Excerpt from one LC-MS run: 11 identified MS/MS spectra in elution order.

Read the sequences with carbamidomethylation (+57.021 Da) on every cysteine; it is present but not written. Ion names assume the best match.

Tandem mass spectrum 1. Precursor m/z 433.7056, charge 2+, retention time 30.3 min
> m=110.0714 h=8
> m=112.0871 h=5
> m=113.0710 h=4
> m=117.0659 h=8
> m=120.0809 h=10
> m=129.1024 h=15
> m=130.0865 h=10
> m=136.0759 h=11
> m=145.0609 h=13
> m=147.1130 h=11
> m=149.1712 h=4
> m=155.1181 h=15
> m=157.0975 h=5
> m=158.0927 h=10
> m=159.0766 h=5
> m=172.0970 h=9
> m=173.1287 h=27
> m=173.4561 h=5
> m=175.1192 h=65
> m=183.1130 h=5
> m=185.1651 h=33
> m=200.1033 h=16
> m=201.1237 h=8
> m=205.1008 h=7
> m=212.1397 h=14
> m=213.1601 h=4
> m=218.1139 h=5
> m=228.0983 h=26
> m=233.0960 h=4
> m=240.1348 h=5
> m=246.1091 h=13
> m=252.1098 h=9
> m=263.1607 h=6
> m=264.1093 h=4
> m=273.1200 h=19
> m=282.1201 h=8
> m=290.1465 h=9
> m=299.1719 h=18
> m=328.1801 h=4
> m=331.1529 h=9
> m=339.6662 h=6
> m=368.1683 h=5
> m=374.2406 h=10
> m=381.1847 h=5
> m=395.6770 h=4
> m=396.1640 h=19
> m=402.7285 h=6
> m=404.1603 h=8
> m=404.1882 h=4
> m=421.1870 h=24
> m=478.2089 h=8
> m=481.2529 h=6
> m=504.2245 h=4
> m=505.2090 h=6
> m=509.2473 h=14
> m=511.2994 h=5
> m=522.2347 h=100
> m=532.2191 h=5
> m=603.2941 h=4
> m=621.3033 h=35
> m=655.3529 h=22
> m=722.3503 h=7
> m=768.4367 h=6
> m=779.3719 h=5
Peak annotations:
y4: 522.23
y1: 175.12
y5: 621.30
int(TV-28): 173.13
b3-18: 228.10
y3: 421.19
y2-17: 273.12
b3: 246.11
b2: 145.06
y1-17: 158.09
y2: 290.15
y3-17: 404.16
int(TV): 201.12
a2: 117.07
int(TM-28): 205.10
y6: 722.35
y4-17: 505.21
y7-18^2: 381.18
y7: 779.37
int(GT): 159.08
a3: 218.11
int(TV-18): 183.11
Imm-R-17: 112.09
int(TM): 233.10
y4-18: 504.22
y5-18: 603.29
Best hit: SGTVTMDR
Match confidence: 0.99
Alternatives: -
Probably mixed in: VLGSHNLK, 2+, precursor 434.26. Ions: y1 147.11, b2 213.16, y3 374.24, y4 511.30, y6 655.35, y7 768.44

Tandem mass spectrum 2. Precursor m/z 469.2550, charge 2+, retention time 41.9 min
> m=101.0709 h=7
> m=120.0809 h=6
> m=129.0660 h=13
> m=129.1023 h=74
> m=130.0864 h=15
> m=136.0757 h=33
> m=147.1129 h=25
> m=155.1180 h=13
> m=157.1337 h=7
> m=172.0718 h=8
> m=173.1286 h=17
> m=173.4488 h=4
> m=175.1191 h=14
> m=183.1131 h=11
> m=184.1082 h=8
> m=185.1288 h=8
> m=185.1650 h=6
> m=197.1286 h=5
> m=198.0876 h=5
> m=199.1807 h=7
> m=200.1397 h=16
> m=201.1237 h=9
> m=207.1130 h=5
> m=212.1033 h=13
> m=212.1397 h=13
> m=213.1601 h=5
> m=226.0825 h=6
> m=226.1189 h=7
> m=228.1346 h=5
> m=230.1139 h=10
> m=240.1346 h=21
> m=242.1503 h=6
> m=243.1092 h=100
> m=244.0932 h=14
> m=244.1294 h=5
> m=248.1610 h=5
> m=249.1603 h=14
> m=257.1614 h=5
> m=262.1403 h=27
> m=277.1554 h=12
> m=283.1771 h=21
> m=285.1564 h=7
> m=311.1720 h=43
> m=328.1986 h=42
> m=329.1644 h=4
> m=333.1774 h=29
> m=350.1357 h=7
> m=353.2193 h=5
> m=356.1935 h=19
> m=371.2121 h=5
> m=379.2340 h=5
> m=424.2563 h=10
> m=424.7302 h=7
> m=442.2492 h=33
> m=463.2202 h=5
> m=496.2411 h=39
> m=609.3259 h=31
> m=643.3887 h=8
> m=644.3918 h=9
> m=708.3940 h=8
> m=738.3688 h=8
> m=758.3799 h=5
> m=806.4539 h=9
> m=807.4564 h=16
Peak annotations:
y1-18: 129.10
b4-18: 311.17
y4: 496.24
Imm-Y: 136.08
y5: 609.33
y3: 333.18
y2: 262.14
y1: 147.11
y1-17: 130.09
b2: 129.07
b3-18: 212.10
b3: 230.11
b5-18: 424.26
y6: 708.39
a2: 101.07
int(YAD): 350.14
y8-18^2: 424.73
int(IYAD): 463.22
y2-18: 244.13
Best hit: AGTVIYADK
Match confidence: 0.99
Alternatives: -

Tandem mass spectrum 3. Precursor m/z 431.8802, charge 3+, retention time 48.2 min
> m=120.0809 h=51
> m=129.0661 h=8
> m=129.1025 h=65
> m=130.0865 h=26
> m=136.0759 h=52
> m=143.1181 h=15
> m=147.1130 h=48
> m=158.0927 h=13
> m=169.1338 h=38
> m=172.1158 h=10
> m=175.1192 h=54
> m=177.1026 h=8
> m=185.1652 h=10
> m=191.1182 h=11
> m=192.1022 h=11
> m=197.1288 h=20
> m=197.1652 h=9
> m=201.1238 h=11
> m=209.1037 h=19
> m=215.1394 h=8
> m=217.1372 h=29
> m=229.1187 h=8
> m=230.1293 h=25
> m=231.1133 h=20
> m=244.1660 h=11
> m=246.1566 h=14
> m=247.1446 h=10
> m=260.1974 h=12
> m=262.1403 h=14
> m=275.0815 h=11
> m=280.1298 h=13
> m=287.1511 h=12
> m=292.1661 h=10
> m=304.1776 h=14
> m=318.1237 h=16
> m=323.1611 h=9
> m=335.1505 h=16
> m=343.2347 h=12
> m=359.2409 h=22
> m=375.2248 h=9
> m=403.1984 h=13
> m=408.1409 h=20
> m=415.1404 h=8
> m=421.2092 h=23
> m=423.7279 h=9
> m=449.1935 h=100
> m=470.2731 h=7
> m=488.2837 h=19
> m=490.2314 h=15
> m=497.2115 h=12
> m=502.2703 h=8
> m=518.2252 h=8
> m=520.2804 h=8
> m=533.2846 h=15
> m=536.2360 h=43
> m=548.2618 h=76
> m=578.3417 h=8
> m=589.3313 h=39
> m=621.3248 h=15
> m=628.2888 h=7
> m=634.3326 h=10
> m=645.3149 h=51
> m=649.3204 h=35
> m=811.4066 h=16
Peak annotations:
y3: 449.19
y4: 548.26
y1: 175.12
Imm-Y: 136.08
y5: 645.31
b4: 536.24
b5: 649.32
b3: 421.21
int(YED): 408.14
y2-17: 318.12
y2: 335.15
a5: 621.32
b3-18: 403.20
y1-17: 158.09
b2: 292.17
y5^2: 323.16
b4-18: 518.23
y5-17: 628.29
Best hit: KYEDLPVNCR
Match confidence: 0.99
Alternatives: -

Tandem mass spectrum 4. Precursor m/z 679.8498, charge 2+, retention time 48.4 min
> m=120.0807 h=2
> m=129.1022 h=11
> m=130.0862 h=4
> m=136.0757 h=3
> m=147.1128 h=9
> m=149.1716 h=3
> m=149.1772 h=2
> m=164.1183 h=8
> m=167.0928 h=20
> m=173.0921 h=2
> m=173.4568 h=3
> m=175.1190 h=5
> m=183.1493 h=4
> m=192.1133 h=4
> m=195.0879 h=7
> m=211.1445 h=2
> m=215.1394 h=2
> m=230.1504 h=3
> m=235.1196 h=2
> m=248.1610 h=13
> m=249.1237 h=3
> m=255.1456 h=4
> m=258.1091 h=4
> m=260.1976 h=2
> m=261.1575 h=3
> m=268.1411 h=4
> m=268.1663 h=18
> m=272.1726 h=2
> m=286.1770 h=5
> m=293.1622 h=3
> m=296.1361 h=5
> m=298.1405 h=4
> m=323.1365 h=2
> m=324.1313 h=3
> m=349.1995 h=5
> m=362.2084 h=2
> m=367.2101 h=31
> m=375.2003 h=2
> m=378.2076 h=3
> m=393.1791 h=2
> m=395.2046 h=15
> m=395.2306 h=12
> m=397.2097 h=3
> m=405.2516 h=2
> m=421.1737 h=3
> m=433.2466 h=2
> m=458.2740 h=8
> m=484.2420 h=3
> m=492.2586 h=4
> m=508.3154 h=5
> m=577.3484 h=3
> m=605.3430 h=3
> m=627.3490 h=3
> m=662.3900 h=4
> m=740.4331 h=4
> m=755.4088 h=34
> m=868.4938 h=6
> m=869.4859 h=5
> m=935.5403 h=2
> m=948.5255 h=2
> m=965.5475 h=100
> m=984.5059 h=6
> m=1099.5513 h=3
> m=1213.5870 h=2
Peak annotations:
y1-18: 129.10
y1: 147.11
b8: 984.51
b7: 869.49
b6: 740.43
y1-17: 130.09
b8-17^2: 484.24
y2: 261.16
b5: 627.35
y9-17: 1099.55
a2: 215.14
b6-17^2: 362.21
y3: 375.20
Best hit: ELREVLEDNNK
Match confidence: 0.90
Alternatives: -
Probably mixed in: VTGHPIPAEVSPR, 2+, precursor 680.37. Ions: y1 175.12, y2 272.17, b4 395.20, y4 458.27, b5 492.26, b6 605.34, y7 755.41, y8 868.49, y9 965.55

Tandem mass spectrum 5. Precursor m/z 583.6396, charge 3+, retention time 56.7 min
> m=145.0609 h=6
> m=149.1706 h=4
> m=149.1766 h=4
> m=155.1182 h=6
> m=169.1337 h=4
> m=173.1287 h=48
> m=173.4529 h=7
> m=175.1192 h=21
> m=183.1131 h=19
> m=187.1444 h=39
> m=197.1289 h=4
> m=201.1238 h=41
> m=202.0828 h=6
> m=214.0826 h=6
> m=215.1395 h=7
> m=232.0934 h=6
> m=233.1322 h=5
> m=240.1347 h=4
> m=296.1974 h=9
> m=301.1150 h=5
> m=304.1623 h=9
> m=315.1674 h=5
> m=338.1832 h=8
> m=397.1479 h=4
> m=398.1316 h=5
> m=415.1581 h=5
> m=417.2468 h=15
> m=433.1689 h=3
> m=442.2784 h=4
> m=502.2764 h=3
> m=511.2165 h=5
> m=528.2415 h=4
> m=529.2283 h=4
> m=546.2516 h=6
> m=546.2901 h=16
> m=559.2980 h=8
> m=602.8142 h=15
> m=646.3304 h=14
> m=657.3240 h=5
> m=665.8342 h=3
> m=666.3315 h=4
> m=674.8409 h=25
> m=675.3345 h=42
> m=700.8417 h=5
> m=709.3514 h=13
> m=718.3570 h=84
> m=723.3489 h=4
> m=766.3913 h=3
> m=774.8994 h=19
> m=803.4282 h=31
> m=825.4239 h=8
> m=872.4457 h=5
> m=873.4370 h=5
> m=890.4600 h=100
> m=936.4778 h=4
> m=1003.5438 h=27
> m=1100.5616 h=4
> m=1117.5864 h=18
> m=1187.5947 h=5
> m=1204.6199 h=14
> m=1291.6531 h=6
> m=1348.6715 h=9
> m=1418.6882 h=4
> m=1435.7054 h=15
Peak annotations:
y7: 890.46
y13^2: 718.36
a2: 173.13
y5: 675.33
b2: 201.12
int(TI-28): 187.14
y6: 803.43
y8: 1003.54
y12^2: 674.84
y1: 175.12
y14^2: 774.90
b2-18: 183.11
y9: 1117.59
y4: 546.29
y13: 1435.71
y3: 417.25
y10^2: 602.81
y10: 1204.62
y11^2: 646.33
y13-18^2: 709.35
y12: 1348.67
y2: 304.16
b3-18: 296.20
y9^2: 559.30
y15^2: 825.42
int(TI): 215.14
int(SG): 145.06
int(SGS): 232.09
y11: 1291.65
int(SN): 202.08
int(SGS-18): 214.08
int(SNL): 315.17
y10-17: 1187.59
y5-18: 657.32
y7-17: 873.44
y7-18: 872.45
y12-17^2: 666.33
int(TI-18): 197.13
y9-17: 1100.56
y13-17: 1418.69
y12-18^2: 665.83
y14-17^2: 766.39
y8^2: 502.28
Best hit: VTISGSSNLSKEEIER
Match confidence: 0.99
Alternatives: -

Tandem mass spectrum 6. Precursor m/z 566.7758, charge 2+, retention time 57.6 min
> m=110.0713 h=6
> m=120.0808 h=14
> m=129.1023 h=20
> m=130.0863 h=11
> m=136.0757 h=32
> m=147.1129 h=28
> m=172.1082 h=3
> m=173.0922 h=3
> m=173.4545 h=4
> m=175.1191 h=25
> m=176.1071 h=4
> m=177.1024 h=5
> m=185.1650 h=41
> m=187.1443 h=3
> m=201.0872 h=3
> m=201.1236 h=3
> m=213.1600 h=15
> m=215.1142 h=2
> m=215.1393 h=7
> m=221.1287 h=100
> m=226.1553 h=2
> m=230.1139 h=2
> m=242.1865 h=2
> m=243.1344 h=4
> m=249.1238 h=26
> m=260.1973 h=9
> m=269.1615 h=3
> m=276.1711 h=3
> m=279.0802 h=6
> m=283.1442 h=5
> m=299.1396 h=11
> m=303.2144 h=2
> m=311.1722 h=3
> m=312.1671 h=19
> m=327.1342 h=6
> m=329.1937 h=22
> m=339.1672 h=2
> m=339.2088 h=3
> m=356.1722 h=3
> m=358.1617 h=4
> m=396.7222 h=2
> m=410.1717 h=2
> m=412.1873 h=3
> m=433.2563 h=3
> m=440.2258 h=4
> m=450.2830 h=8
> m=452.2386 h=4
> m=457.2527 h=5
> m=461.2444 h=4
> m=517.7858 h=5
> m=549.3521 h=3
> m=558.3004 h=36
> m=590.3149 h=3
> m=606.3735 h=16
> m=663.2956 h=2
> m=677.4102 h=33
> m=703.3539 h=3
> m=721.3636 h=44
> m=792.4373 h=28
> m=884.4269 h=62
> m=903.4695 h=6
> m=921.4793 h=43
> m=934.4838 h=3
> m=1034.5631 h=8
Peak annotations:
a2: 221.13
y7: 884.43
y6: 721.36
y5: 558.30
Imm-Y: 136.08
b2: 249.12
y1: 175.12
y3: 329.19
y3-17: 312.17
Imm-F: 120.08
int(YY-28): 299.14
int(YY): 327.13
y4: 457.25
y4-17: 440.23
b3: 412.19
y6-18: 703.35
int(TQ): 230.11
y2-17: 215.11
Best hit: TFYYTQPGR
Match confidence: 0.99
Alternatives: -
Probably mixed in: VLEDAGVFKR, 2+, precursor 567.32. Ions: b2 213.16, y2 303.21, y3 450.28, y4 549.35, y5 606.37, y6 677.41, y7 792.44, y8 921.48, y9 1034.56

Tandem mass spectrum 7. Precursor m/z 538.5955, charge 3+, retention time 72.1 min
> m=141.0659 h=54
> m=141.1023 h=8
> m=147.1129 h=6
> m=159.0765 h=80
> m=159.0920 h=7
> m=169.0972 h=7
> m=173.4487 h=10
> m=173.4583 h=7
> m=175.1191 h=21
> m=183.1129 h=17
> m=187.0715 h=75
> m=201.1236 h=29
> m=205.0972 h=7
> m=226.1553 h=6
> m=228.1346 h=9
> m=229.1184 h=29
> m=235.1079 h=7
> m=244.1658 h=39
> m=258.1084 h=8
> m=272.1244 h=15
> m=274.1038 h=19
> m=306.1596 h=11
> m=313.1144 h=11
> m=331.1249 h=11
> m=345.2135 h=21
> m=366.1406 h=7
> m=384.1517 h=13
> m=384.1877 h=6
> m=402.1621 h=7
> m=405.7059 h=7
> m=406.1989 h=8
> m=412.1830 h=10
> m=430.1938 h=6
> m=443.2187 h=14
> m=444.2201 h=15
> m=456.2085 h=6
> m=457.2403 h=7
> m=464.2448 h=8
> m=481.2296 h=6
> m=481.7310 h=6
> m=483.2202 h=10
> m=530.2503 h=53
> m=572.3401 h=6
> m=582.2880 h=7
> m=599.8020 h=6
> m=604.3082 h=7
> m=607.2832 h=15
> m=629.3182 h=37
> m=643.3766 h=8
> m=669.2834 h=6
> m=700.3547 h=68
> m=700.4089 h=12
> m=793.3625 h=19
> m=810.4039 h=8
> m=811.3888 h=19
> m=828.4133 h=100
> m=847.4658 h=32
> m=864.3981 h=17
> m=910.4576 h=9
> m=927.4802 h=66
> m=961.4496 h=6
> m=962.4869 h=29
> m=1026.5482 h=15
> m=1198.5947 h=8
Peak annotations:
y7: 828.41
a2: 159.08
b2: 187.07
y6: 700.35
y8: 927.48
y4: 530.25
y5: 629.32
y1: 175.12
y7-17: 811.39
int(TGD): 274.10
int(GDV): 272.12
y9: 1026.55
y3: 443.22
int(GTGD): 331.12
y2: 306.16
int(VQ): 228.13
y8-17: 910.46
y7-18: 810.40
y7-17^2: 406.20
b3: 258.11
y11: 1198.59
y8^2: 464.24
y7-18^2: 405.71
b8-18: 669.28
y11^2: 599.80
Best hit: GEAGTGDVVQAVSHMR
Match confidence: 0.99
Alternatives: -
Probably mixed in: IDFGANITPK, 2+, precursor 538.29. Ions: y1 147.11, b2 229.12, y2 244.17, y3 345.21, y5 572.34, y6 643.38, y8 847.47, y9 962.49

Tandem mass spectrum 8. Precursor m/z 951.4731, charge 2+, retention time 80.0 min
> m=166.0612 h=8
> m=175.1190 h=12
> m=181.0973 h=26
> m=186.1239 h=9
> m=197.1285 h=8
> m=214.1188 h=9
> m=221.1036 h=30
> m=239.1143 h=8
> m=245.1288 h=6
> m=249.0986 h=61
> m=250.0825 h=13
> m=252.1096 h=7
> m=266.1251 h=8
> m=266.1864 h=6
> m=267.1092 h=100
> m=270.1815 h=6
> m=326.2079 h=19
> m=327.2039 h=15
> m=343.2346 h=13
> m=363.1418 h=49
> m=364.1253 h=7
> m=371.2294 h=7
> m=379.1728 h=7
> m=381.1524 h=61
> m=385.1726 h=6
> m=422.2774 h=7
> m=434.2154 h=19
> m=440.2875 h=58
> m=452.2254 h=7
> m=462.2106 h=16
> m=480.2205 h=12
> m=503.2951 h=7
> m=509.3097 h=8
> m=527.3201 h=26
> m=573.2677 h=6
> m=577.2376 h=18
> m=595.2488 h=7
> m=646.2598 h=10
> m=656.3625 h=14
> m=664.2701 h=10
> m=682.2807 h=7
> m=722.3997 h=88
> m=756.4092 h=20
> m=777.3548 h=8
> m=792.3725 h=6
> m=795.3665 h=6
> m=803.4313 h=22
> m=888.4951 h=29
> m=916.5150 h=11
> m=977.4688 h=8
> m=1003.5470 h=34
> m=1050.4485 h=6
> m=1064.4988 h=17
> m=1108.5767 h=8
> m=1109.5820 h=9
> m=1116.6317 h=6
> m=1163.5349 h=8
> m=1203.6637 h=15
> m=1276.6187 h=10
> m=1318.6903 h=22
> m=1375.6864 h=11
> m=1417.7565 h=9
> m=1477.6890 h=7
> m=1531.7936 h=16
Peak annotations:
y1: 175.12
y11: 1375.69
y10: 1276.62
y9: 1163.53
y9-18^2: 573.27
y8: 1050.45
Best hit: GNQAGVVILEENENYPR
Match confidence: 0.90
Alternatives: -

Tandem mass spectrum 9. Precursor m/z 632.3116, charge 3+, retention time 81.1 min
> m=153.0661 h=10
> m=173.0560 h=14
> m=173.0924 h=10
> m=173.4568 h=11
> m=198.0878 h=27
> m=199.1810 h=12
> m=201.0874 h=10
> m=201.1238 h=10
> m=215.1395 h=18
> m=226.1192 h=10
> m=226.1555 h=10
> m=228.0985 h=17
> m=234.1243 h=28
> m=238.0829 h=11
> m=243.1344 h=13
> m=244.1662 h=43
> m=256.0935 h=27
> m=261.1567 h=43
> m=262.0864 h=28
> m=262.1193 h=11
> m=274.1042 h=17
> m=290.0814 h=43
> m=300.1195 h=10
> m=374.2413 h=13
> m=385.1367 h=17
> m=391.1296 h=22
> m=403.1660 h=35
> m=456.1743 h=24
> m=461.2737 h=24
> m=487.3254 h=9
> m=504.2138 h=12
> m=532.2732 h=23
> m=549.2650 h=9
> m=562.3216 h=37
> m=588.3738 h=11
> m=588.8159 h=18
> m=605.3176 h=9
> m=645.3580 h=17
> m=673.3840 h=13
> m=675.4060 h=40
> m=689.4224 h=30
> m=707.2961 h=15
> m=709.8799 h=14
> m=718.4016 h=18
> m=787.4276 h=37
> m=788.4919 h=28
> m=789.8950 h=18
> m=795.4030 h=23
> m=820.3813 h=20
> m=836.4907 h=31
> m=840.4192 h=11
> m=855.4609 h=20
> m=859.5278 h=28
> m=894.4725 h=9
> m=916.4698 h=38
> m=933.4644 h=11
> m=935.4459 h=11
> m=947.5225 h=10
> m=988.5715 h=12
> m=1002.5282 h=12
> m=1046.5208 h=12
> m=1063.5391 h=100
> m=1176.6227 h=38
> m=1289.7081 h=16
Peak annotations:
y8: 1063.54
y2: 244.17
y7: 916.47
y9: 1176.62
y6: 787.43
int(CEL): 403.17
b3-18: 198.09
y8^2: 532.27
int(TCE): 391.13
y9^2: 588.82
y12^2: 789.90
y10^2: 645.36
y10: 1289.71
y11^2: 709.88
y5: 673.38
int(TCEL): 504.21
y8-17: 1046.52
y13^2: 840.42
y2-18: 226.16
Best hit: GSATCELIFENCRIPK
Match confidence: 0.99
Alternatives: -
Probably mixed in: NFFHLEETVK, 2+, precursor 632.32. Ions: b2 262.12, y5 605.32, y6 718.40, y7 855.46, y8 1002.53

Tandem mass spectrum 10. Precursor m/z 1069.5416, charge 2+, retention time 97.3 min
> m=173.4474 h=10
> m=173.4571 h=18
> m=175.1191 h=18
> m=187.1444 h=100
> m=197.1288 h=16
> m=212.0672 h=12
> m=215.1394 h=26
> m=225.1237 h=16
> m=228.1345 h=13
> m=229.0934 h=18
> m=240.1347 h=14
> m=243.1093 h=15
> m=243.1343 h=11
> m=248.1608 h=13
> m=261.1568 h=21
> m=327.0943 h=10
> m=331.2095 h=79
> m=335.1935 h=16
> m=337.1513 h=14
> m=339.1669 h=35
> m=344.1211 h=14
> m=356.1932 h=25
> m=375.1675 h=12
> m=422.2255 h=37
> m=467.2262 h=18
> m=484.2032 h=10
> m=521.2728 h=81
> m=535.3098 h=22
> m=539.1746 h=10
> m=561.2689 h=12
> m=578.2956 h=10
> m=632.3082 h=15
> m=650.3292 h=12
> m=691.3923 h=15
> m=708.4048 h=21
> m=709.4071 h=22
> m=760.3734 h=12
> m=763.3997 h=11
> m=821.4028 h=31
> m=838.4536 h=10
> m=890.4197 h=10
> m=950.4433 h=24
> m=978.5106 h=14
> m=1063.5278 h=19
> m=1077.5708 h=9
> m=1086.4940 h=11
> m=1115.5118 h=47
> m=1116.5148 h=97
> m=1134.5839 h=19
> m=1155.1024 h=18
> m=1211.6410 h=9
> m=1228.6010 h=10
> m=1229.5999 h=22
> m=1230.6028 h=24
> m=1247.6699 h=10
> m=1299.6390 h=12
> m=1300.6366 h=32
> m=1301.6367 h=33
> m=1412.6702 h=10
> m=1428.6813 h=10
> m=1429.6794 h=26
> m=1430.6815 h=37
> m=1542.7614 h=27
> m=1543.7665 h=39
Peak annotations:
y3: 331.21
y9: 1115.51
y1: 175.12
y5: 632.31
y11^2: 650.33
y6: 760.37
y11: 1299.64
y10: 1228.60
y12: 1428.68
Best hit: ILNQQLEALPEEQWDGVR
Match confidence: 0.90
Alternatives: -
Probably mixed in: YSNNTAIQIGSNILEPYNK, 2+, precursor 1070.04. Ions: y2 261.16, y4 521.27, y6 763.40, y10 1134.58, y11 1247.67

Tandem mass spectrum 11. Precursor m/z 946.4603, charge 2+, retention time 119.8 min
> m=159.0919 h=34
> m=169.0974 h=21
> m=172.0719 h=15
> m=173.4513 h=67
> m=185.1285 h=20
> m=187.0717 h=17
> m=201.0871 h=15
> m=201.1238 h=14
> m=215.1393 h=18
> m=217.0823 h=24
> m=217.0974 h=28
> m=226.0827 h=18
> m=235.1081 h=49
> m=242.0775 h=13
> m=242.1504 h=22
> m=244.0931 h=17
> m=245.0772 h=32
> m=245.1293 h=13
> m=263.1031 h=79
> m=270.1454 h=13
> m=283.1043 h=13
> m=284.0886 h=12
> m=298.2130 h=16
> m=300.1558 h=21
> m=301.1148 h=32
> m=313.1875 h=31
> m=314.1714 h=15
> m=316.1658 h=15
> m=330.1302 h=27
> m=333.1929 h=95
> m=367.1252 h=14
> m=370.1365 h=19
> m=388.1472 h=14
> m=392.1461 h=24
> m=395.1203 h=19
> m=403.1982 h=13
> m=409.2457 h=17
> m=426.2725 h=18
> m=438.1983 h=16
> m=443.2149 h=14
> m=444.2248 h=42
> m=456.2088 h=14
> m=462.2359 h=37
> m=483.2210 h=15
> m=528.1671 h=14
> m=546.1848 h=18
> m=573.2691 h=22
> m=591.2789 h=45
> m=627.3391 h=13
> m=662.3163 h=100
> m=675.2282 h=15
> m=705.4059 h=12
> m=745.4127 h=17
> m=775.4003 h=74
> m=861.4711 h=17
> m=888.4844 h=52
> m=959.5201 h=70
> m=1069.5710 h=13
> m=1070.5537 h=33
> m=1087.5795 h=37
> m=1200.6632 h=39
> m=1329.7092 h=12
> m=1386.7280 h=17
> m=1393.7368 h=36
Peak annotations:
y5: 662.32
y2: 333.19
b2: 263.10
y6: 775.40
y8: 959.52
y7: 888.48
a2: 235.11
y4: 591.28
y3-18: 444.22
y10: 1200.66
y3: 462.24
y9: 1087.58
Imm-W: 159.09
y9-17: 1070.55
int(DE): 245.08
int(ENG): 301.11
int(LQA): 313.19
int(AEE): 330.13
b3: 392.15
int(DE-28): 217.08
int(LQ): 242.15
y4-18: 573.27
int(GEL): 300.16
int(AL): 185.13
int(EN-18): 226.08
int(LQAL): 426.27
b5-17: 546.18
int(EN): 244.09
y12: 1386.73
int(GE): 187.07
int(ALL): 298.21
int(AE): 201.09
b6-17: 675.23
y2-17: 316.17
int(NG): 172.07
int(LAE): 314.17
int(LAEE): 443.21
int(ENG-18): 283.10
y9-18: 1069.57
y11: 1329.71
Best hit: FDENGELQALLAEEWK
Match confidence: 0.99
Alternatives: -

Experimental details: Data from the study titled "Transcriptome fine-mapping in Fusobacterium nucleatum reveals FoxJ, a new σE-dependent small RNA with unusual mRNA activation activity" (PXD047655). The sample originates from Fusobacterium nucleatum subsp. nucleatum ATCC 23726. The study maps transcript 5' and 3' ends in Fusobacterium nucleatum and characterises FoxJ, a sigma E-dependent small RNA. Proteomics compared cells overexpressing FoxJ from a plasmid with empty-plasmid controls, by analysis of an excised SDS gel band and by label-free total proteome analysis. Protease: trypsin. MS/MS on Orbitrap Fusion, fragmentation by HCD.